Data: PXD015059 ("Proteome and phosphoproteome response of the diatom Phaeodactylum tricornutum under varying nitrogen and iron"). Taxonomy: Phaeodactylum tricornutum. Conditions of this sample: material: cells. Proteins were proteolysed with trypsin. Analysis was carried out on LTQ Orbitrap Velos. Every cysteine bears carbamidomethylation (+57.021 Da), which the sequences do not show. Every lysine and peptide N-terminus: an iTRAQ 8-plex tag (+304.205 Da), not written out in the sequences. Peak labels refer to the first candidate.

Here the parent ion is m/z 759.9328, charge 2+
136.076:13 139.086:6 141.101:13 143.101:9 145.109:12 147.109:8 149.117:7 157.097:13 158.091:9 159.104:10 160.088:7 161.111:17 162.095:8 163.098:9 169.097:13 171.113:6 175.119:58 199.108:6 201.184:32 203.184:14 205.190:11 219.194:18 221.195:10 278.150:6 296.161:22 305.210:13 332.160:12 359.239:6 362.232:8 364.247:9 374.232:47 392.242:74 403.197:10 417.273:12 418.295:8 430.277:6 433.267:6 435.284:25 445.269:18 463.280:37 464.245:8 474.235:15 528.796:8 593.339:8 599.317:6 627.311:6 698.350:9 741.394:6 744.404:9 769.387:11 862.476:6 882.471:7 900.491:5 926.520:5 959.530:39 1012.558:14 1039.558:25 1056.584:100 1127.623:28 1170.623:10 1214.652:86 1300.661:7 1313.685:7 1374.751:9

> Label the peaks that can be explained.
136.08 Imm-Y, 141.10 internal-AP-CO, 158.09 y1-NH3, 169.10 internal-AP, 171.11 internal-PT-CO, 175.12 y1, 199.11 internal-PT, 278.15 internal-PPT-H2O, 296.16 internal-PPT, 305.21 tag ion, 332.16 internal-PAY, 359.24 y3, 364.25 a1, 392.24 b1, 403.20 internal-PAYA, 430.28 y4, 435.28 a2, 445.27 b2-H2O, 463.28 b2, 474.24 internal-PAYAA, 528.80 y10++, 593.34 y5, 627.31 internal-PPTPAY, 744.40 y7-NH3, 862.48 y8, 926.52 b7, 959.53 y9, 1039.56 y10-NH3, 1056.58 y10, 1127.62 y11

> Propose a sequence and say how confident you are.
SAPPTPAYAALR (confidence 0.99)